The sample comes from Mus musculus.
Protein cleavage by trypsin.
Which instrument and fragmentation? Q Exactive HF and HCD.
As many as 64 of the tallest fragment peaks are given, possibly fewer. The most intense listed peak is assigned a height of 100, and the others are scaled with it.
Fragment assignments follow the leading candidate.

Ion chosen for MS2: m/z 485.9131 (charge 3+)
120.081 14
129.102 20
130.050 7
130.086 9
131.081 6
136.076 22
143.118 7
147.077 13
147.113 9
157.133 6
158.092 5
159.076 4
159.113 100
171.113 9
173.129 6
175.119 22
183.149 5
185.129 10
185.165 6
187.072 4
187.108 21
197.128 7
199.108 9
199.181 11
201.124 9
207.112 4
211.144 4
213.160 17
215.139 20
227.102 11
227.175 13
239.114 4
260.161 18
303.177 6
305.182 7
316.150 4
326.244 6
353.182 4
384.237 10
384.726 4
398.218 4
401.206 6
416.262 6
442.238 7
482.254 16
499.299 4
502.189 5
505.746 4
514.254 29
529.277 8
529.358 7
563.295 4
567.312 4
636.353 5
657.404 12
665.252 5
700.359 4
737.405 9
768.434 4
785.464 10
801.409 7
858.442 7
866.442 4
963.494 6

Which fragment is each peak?
175.12 y1+ +R, 563.30 y4+ +QM[Oxidation]L, 700.36 y5+ +H, 801.41 y6+ +T, 401.21 y6++, 514.25 y8++ +PE, 187.11 b2+ +SV, 316.15 b3+ +E, 158.09 y1-NH3+, 499.30 y4-CH4SO+, 737.41 y6-CH4SO+, 482.25 y8-CH4SO++, 505.75 y8-NH3++, 159.11 a2+

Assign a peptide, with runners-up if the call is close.
* SVELPETHQM[Oxidation]LR | almost certain, 98%

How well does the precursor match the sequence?
By calculation the m/z is 485.9135, which means an error of -0.9 ppm.

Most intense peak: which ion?
m/z 159.113, ion a2+, the first 2 residues (SV), charge 1+, minus CO.

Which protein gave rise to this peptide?
Short-chain specific acyl-CoA dehydrogenase, mitochondrial (Acads, Q07417), residues 31 to 42.

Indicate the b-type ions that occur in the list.
b2 and b3.